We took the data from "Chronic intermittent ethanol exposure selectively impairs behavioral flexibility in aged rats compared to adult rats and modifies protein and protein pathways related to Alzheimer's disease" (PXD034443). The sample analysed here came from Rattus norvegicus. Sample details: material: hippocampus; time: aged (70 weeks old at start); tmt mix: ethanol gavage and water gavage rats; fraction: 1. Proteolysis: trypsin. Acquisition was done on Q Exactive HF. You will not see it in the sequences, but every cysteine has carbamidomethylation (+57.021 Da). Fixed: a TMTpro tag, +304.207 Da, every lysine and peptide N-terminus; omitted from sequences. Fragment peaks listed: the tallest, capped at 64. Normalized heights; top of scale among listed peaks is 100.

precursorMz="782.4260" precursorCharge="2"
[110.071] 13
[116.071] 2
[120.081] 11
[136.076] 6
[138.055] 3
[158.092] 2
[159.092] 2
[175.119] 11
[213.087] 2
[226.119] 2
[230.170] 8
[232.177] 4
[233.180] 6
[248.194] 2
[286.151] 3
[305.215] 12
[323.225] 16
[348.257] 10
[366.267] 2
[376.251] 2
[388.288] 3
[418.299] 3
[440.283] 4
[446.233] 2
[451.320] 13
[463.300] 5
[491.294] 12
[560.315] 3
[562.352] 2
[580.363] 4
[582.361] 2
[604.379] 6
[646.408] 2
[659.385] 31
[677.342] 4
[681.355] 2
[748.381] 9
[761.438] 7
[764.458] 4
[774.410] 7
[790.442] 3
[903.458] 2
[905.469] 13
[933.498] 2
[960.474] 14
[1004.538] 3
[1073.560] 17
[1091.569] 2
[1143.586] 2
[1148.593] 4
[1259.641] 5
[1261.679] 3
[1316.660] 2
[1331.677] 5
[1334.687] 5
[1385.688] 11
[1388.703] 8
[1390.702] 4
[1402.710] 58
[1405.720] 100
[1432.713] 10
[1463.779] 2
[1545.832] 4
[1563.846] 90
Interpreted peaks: 1563.85 -> parent | 659.39 -> y(6) | 1073.56 -> y(10) | 960.47 -> y(9) | 905.47 -> b(5) | 491.29 -> b(1) | 305.22 -> whole tag | 175.12 -> y(1) | 774.41 -> y(7) | 604.38 -> b(2) | 463.30 -> a(1) | 1148.59 -> b(8) | 286.15 -> y(2)-NH3 | 1004.54 -> b(6) | 790.44 -> b(4) | 1261.68 -> b(9) | 560.32 -> y(5) | 159.09 -> W immonium | 1091.57 -> b(7) | 158.09 -> y(1)-NH3 | 903.46 -> y(8)
Hits:
  WIGEDVSGLQR, 99%
Molecular formula: C63[13C]7H111N17[15N]2O21 | Theoretical neutral mass: 1562.8377 Da | Mass error: -0.2 ppm | Share of listed intensity explained: 40% | Bonds covered: 10 of 10 | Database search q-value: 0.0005 | From protein: Coactosin-like protein (Cotl1, B0BNA5) | Position in protein: 81-91 | Neutral mass: 1562.837 Da | Cleavage: one end was not made by the enzyme | Residues the ladder does not order: none